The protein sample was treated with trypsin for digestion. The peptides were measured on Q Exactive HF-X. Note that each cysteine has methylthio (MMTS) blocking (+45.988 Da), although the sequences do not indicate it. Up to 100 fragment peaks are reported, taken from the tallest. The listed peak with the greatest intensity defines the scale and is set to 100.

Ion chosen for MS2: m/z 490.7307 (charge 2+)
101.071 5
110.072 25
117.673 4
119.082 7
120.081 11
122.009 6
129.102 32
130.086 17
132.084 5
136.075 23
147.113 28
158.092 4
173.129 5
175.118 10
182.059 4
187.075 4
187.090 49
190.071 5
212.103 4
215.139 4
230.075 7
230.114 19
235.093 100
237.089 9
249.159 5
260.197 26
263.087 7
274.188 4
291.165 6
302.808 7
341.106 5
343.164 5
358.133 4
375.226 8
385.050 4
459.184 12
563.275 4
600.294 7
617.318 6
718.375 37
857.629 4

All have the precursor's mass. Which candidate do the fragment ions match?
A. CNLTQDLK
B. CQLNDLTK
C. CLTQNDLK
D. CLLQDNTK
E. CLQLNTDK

CLTQNDLK, candidate C. Matching the b and y ions to the spectrum gives 3 for A, 1 for B, 6 for C, 3 for D and 3 for E.

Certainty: very high
Fragment assignments: 101.071 is imm(Q), 122.009 is a1, 129.102 is y1-H2O, 130.086 is y1-NH3, 147.113 is y1, 212.103 is internal TQ-H2O, 215.139 is internal LT, 230.075 is internal ND, 230.114 is internal TQ, 235.093 is a2, 260.197 is y2, 263.087 is b2, 343.164 is internal NDL, 358.133 is internal QND, 375.226 is y3, 459.184 is internal TQND, 600.294 is y5-NH3, 617.318 is y5, 718.375 is y6